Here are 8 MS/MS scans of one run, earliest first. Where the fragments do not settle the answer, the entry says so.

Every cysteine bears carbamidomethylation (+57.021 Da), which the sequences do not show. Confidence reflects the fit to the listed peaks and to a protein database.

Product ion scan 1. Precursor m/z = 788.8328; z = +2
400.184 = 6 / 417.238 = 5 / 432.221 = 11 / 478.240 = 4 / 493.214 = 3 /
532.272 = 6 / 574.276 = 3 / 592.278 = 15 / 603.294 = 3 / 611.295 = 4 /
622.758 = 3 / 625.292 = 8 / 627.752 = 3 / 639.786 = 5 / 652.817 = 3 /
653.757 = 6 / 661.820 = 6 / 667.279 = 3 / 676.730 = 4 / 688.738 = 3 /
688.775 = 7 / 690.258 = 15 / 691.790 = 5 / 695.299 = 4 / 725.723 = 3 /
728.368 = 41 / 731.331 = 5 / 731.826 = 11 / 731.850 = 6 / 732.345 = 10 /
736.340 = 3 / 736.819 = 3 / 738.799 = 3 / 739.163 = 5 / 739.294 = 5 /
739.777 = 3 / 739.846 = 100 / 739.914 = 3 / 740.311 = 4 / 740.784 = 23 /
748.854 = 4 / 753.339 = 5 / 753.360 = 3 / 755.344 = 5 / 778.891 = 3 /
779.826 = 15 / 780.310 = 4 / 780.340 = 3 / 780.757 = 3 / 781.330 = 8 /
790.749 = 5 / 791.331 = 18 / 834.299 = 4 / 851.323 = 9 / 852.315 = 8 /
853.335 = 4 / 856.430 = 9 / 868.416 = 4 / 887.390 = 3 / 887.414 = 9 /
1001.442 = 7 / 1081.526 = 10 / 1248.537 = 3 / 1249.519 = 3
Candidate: VTAS[+79.9663]HNPEEDNGVK
Confidence in the match: fairly confident
PTMs: phosphorylation on S4 | Molecular formula: C61H98N19O28P | Bonds covered: 6 of 13 | Peptide ends: one end was not made by the enzyme | Stretches of unproven order: A3-H5, P7-E9, N11-K14
Fragment assignments: 739.846 = parent-H3PO4++ | 779.826 = parent-H2O++ | 592.278 = b6-H3PO4 | 690.258 = b6 | 887.414 = y8 | 688.775 = y12++ | 1001.442 = y9 | 532.272 = y5 | 739.294 = y13++ | 417.238 = y4 | 639.786 = y12-H3PO4++ | 478.240 = b5-H3PO4 | 780.310 = parent-NH3++

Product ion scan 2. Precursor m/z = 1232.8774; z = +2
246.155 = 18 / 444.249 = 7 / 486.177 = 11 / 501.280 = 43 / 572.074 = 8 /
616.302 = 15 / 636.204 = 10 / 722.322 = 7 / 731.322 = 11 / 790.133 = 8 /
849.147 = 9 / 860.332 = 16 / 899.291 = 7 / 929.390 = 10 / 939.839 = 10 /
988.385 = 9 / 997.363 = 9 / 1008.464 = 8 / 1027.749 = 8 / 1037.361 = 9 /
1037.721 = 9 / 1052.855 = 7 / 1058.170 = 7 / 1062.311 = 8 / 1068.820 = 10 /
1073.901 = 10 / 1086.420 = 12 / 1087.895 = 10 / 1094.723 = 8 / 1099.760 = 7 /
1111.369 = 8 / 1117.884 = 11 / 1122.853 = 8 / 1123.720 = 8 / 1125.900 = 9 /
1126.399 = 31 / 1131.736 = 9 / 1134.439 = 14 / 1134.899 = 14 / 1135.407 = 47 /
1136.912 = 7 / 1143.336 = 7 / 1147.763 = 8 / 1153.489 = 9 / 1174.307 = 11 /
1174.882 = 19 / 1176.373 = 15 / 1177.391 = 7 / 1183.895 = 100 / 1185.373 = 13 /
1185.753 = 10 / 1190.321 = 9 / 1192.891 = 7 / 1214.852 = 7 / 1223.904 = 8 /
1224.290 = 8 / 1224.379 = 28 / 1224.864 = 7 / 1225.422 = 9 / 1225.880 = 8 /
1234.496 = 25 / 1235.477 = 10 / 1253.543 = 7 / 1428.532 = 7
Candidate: DEDEKQDS[+79.9663]DS[+79.9663]ES[+79.9663]EDDGPTAR
Confidence in the match: fairly confident
PTMs: phosphorylation on S8, phosphorylation on S10 and phosphorylation on S12 | Molecular formula: C84H132N25O55P3 | Bonds covered: 6 of 19 | Stretches of unproven order: D1-D7, S8-E13, P17-T18, A19-R20
Fragment assignments: 1183.895 = parent-H3PO4++ | 501.280 = y5 | 1126.399 = y19-H3PO4++ | 1224.379 = parent-NH3++ | 246.155 = y2 | 860.332 = b7 | 616.302 = y6 | 731.322 = y7 | 929.390 = y9-H3PO4 | 939.839 = y16-H3PO4++ | 1225.422 = y11-H3PO4 | 444.249 = y4

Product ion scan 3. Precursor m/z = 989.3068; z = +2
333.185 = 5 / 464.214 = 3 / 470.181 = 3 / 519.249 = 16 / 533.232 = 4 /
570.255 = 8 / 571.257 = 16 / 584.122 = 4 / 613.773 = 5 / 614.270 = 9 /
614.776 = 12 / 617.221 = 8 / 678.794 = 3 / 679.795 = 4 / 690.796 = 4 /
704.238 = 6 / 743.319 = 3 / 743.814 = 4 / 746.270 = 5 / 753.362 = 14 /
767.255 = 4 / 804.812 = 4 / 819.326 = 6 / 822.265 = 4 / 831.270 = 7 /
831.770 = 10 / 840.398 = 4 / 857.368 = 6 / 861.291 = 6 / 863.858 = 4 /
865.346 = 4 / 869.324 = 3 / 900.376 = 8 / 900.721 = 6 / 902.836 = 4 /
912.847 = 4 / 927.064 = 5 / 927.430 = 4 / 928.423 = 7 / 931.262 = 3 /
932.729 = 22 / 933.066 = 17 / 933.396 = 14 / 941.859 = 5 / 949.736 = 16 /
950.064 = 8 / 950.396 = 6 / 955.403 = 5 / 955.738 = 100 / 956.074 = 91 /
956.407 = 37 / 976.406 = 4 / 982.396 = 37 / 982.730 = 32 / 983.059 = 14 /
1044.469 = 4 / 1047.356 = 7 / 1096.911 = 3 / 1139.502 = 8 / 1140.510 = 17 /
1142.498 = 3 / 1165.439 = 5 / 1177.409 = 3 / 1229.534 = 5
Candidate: GPDEAM[+15.9949]EDGEEGS[+79.9663]DDEAE
Confidence in the match: fairly confident
PTMs: oxidation on M6 and phosphorylation on S13 | Molecular formula: C71H105N18O44PS | Bonds covered: 5 of 17 | Peptide ends: one end was not made by the enzyme | Stretches of unproven order: G1-A5, G9-E10, E11-E18
Fragment assignments: 617.221 = b6 | 1047.356 = b10 | 861.291 = b8 | 704.238 = y7-H3PO4 | 746.270 = b7 | 931.262 = y8 | 470.181 = b5

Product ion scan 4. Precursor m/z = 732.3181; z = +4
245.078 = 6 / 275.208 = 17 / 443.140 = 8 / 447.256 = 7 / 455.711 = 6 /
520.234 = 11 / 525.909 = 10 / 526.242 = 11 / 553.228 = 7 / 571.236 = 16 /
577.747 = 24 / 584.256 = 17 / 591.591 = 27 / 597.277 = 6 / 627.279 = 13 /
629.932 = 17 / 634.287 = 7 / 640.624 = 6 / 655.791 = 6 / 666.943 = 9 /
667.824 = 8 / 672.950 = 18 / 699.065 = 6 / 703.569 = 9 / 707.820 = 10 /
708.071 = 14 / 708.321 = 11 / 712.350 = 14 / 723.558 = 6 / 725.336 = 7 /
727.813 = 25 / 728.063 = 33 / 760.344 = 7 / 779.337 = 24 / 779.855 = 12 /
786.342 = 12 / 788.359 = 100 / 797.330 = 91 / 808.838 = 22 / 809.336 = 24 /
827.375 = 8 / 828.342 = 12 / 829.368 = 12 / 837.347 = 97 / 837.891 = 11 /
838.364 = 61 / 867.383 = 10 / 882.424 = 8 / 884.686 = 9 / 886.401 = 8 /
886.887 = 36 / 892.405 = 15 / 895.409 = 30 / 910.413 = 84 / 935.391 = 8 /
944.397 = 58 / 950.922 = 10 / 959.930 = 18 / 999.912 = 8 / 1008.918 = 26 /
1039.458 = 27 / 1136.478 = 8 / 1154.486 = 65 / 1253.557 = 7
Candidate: TLYIGTGADM[+15.9949]DVCLTNYGHCN[+0.9840]YVSGK
Confidence in the match: doubtful
Other possibilities: TLYIGTGADM[+15.9949]DVCLTN[+0.9840]YGHCNYVSGK, doubtful
Positional isomers that this scan does not fully resolve.
Fragment assignments (best match): 837.347 = y14++ | 1154.486 = b11 | 944.397 = y16++ | 886.887 = y15++ | 728.063 = parent-NH3++++ | 1039.458 = b10 | 591.591 = y15+++ | 1008.918 = y17-H2O++ | 727.813 = parent-H2O++++ | 629.932 = y16+++ | 584.256 = y10-H2O++ | 828.342 = y7 | 1136.478 = b11-H2O | 935.391 = y16-H2O++ | 1253.557 = b12 | 447.256 = int LYIG

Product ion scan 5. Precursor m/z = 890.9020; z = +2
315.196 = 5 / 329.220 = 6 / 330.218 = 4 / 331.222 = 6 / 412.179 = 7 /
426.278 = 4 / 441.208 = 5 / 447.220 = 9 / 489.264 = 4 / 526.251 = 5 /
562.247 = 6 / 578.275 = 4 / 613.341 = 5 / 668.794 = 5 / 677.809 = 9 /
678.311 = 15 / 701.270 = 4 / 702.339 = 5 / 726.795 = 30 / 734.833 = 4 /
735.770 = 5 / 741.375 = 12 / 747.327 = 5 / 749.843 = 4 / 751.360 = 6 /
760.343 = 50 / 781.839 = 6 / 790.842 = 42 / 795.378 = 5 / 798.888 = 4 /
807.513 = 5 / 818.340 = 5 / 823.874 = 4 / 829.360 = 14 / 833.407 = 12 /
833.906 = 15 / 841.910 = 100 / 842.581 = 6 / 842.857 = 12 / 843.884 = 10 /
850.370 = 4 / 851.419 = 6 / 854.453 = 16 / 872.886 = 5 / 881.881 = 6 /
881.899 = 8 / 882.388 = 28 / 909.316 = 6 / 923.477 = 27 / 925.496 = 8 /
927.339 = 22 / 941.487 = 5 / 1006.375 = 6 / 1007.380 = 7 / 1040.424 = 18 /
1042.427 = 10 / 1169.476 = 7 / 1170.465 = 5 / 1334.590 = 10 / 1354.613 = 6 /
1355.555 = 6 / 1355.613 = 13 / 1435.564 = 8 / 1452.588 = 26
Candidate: SLKPGEELS[+79.9663]PTDENGK
Confidence in the match: fairly confident
PTMs: phosphorylation on S9 | Molecular formula: C71H118N19O32P | Bonds covered: 9 of 15 | Peptide ends: one end was not made by the enzyme | Stretches of unproven order: S1-L2, G5-E6, P10-T11, E13-K16
Fragment assignments: 841.910 = parent-H3PO4++ | 760.343 = y7 | 790.842 = y14++ | 726.795 = y13++ | 882.388 = parent-NH3++ | 923.477 = b9-H3PO4 | 1452.588 = y13 | 927.339 = y8 | 1040.424 = y9 | 854.453 = b8 | 678.311 = y13-H3PO4++ isotope | 829.360 = y8-H3PO4 | 741.375 = b7 | 1334.590 = b12 | 677.809 = y13-H3PO4++ | 447.220 = y4 | 881.899 = parent-H2O++ | 1435.564 = y13-NH3 | 1169.476 = y10 | 1355.555 = y12 | 1354.613 = y13-H3PO4 | 329.220 = b3 | 562.247 = y5 | 781.839 = y14-H2O++ | 526.251 = int PGEEL | 426.278 = b4

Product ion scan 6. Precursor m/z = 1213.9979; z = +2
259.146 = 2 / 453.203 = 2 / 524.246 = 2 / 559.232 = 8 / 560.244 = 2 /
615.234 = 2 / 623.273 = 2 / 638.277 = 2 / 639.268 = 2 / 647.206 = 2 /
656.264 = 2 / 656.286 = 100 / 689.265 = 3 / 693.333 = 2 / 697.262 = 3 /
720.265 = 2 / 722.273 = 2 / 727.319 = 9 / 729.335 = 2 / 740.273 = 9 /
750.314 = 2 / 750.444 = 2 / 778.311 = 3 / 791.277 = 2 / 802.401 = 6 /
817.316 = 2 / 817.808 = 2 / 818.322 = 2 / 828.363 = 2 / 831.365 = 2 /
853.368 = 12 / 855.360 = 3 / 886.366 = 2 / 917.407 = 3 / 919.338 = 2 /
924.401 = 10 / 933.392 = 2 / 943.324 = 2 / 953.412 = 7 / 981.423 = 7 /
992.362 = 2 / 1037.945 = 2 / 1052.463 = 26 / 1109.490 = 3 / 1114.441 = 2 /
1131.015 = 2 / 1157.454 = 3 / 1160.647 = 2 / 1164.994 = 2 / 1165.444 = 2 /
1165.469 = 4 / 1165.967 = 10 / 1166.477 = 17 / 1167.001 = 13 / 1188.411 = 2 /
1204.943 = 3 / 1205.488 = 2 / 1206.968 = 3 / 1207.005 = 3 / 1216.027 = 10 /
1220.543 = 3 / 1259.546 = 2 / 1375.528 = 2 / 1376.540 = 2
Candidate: SHVEDGDIAGAPASS[+79.9663]PEAPPAEQD
Confidence in the match: leaning
Other possibilities: SHVEDGDIAGAPAS[+79.9663]SPEAPPAEQD, doubtful
Positional isomers that this scan does not fully resolve.
Fragment assignments (best match): 656.286 = y6 | 1052.463 = b11 | 853.368 = b8 | 924.401 = b9 | 740.273 = b7 | 727.319 = y7 | 559.232 = y5 | 953.412 = y9 | 981.423 = b10 | 1220.543 = b13 | 1376.540 = y13 isotope | 639.268 = y6-NH3 | 638.277 = y6-H2O | 1375.528 = y13 | 453.203 = b4 | 886.366 = b18++ | 722.273 = b7-H2O | 1164.994 = parent-H3PO4++ | 1205.488 = parent-NH3++

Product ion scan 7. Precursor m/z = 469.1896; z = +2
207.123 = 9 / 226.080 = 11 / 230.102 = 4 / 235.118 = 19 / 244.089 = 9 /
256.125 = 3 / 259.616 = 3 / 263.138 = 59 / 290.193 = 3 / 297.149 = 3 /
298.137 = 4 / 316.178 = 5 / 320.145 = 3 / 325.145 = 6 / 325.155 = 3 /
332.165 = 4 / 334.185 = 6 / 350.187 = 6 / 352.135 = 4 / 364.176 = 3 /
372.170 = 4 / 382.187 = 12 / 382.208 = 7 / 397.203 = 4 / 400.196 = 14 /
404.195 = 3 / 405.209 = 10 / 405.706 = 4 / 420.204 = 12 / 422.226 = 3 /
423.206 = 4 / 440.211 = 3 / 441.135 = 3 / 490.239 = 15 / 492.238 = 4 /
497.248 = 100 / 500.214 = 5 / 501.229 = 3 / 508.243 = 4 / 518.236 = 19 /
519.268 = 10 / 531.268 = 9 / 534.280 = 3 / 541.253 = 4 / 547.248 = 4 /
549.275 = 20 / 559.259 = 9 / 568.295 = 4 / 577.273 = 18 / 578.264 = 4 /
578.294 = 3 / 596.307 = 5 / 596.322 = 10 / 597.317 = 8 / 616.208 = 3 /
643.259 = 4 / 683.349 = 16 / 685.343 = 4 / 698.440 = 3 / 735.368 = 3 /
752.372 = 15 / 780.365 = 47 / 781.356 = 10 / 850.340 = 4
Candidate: SS[+79.9663]SVPHPF
Confidence in the match: leaning
Other possibilities: S[+79.9663]SSVPHPF, doubtful
Positional isomers that this scan does not fully resolve.
Fragment assignments (best match): 497.248 = y4 | 263.138 = y2 | 235.118 = int PH | 577.273 = b6-H3PO4 | 683.349 = y6 | 752.372 = y7-H3PO4 | 400.196 = y3 | 382.187 = y3-H2O | 420.204 = parent-H3PO4++ | 596.322 = y5 | 244.089 = b3-H3PO4 | 207.123 = int PH-CO | 334.185 = int VPH | 850.340 = y7 | 440.211 = b5-H3PO4 | 441.135 = b4

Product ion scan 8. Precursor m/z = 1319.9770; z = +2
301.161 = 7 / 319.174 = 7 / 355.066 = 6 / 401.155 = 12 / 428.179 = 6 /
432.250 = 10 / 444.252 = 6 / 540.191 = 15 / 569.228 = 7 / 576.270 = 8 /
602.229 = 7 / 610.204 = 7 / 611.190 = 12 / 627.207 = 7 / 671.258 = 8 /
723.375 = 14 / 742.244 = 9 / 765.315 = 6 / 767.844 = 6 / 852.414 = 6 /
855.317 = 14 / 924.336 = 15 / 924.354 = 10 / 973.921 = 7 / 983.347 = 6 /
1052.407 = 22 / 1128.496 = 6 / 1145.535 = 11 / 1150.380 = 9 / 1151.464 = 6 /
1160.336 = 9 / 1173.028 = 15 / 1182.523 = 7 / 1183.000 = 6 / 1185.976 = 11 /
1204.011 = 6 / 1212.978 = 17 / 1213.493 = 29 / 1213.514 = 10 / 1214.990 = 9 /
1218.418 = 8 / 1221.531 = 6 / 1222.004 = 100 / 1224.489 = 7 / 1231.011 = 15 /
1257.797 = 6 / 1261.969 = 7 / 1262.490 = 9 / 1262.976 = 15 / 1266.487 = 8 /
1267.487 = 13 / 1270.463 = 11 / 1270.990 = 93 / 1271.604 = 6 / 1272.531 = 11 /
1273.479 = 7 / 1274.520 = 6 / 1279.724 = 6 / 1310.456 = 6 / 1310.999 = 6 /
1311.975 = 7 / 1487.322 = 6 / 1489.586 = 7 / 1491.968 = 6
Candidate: SRS[+79.9663]ESDLS[+79.9663]QPES[+79.9663]DEEGYALSGR
Confidence in the match: doubtful
Other possibilities: S[+79.9663]RSESDLS[+79.9663]QPES[+79.9663]DEEGYALSGR, doubtful; SRSES[+79.9663]DLS[+79.9663]QPES[+79.9663]DEEGYALSGR, doubtful
Positional isomers that this scan does not fully resolve.
Fragment assignments (best match): 1270.990 = parent-H3PO4++ | 1052.407 = b9-H3PO4 | 540.191 = b4 | 723.375 = y7 | 855.317 = b7 | 432.250 = y4 | 924.354 = b8-H3PO4 | 1150.380 = b9 | 742.244 = b6 | 301.161 = y3-H2O | 1489.586 = y13 | 627.207 = b5 | 319.174 = y3 | 852.414 = y8 | 1310.999 = parent-H2O++

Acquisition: Source organism: Homo sapiens. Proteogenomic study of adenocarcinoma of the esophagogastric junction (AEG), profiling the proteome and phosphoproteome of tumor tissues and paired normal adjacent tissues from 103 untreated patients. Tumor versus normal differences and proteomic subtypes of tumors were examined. Proteins were proteolysed with trypsin. For these measurements the instrument was autoflex.